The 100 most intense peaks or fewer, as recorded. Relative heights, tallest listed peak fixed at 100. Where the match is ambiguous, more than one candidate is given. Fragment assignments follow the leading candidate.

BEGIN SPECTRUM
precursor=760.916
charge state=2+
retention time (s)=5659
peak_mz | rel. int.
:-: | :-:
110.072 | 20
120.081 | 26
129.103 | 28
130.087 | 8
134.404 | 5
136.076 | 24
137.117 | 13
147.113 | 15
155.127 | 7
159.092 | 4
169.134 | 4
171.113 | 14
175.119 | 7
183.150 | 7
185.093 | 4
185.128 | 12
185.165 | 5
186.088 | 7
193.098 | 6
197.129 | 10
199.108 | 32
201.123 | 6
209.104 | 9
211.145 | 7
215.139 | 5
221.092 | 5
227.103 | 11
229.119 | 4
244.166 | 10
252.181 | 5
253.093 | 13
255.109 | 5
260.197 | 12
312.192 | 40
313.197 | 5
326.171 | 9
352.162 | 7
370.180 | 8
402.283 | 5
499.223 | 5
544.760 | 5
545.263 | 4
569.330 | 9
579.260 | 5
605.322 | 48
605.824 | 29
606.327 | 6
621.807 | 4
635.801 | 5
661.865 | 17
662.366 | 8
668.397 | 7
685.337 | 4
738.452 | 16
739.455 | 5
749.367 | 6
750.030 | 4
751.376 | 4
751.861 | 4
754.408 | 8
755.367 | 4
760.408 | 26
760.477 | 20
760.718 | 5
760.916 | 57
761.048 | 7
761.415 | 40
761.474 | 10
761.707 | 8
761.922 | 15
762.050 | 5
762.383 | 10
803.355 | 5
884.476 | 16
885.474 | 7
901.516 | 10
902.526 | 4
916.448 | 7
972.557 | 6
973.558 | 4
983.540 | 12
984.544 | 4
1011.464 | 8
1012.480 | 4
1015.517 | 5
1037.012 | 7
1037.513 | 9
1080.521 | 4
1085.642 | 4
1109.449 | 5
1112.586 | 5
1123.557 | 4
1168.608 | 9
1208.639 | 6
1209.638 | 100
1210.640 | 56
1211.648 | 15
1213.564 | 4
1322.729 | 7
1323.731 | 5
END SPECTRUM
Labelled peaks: y1 = 185.128 | y5 = 569.330 | y6 = 668.397 | y8 = 884.476 | y9 = 983.540 | y10 = 1112.586 | y11 = 1209.638 | y11++ = 605.322 | y12 = 1322.729 | y12++ = 661.865 | b2 = 199.108 | b3 = 312.192 | a2 = 171.113 | p++ = 760.916 | int. PEV = 326.171 | b3 iso1 = 313.197 | y11++ iso1 = 605.824 | y11++ iso2 = 606.327 | y12++ iso1 = 662.366 | p++ iso1 = 761.415 | p++ iso2 = 761.922 | y8 iso1 = 885.474 | y9 iso1 = 984.544 | y11 iso1 = 1210.640 | y11 iso2 = 1211.648 | y12 iso1 = 1323.731
Top hit: TPIPEVSEVSSPIR[+10.0083]
Estimated probability: 99%
Matched intensity: 49%
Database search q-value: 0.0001
Species: Drosophila melanogaster

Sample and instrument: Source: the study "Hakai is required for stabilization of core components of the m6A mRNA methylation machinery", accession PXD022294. The biological material was derived from Drosophila melanogaster. The sample: strain: S2R+; material: cells; silac mix: Hakai knockdown (heavy) vs lacZ control knockdown (light), forward. Digestion of the proteins employed trypsin. Recorded with HCD fragmentation (instrument: Q Exactive Plus).